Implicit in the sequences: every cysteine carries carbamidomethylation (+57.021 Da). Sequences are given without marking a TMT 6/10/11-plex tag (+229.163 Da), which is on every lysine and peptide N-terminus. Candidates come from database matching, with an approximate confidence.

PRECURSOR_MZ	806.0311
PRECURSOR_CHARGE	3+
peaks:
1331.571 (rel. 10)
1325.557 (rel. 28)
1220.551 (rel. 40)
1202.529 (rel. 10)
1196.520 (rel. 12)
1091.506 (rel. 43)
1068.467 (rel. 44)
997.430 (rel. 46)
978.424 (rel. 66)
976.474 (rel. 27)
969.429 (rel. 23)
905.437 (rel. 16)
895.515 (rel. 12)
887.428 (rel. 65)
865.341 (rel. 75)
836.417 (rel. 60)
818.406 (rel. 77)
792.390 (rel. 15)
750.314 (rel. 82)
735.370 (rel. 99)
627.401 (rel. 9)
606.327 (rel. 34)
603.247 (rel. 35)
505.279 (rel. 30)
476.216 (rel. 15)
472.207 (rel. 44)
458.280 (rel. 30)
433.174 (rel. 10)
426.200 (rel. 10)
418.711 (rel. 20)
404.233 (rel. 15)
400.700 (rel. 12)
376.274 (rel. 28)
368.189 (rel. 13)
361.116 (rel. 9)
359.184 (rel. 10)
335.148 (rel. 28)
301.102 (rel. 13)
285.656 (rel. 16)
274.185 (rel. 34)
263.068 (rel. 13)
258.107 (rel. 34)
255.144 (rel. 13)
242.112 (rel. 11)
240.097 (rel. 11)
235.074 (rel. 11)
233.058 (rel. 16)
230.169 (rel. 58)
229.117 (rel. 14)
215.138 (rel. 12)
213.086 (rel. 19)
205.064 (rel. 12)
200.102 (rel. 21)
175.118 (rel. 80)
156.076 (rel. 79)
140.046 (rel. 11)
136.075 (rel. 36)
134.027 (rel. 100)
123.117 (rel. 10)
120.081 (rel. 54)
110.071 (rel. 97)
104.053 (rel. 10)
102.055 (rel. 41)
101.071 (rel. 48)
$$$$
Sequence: SSTTETCAQ(deam)ELLDFMHCR
Probability correct: 0.90
Mods: deamidation on Q9; Theoretical neutral mass: 2415.0708 Da; Mass error: +0.3 ppm; Matched intensity: 56%; Bonds covered: 14 of 17; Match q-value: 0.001; Source protein: Ubiquinol-cytochrome C reductase hinge domain-containing protein (NEMVEDRAFT_v1g243558, A7S8G0); Location: 74-91; Species: Nematostella vectensis; Residues the ladder does not order: S1-S2, C7-Q9
What each peak is:
  102.055 immonium E
  104.053 immonium M
  110.071 immonium H
  120.081 immonium F
  175.118 y1
  229.117 internal LD
  230.169 cleaved tag
  335.148 y2
  361.116 internal CAQ(deam)
  404.233 b2
  433.174 y6++
  472.207 y3
  505.279 b3
  603.247 y4
  606.327 b4
  735.370 b5
  750.314 y5
  818.406 b6-H2O
  836.417 b6
  865.341 y6
  978.424 y7
  1091.506 y8
  1196.520 b9
  1202.529 y9-H2O
  1220.551 y9
  1325.557 b10
  1331.571 y10-H2O

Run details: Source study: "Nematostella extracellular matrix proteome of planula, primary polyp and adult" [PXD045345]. Organism: Nematostella vectensis. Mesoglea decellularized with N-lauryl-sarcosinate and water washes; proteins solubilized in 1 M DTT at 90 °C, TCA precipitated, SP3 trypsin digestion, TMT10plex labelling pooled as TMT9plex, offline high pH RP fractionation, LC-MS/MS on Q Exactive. Recorded for this sample: material: decellularized mesoglea (extracellular matrix). The peptides come from proteins digested with trypsin. The spectra were recorded on Q Exactive.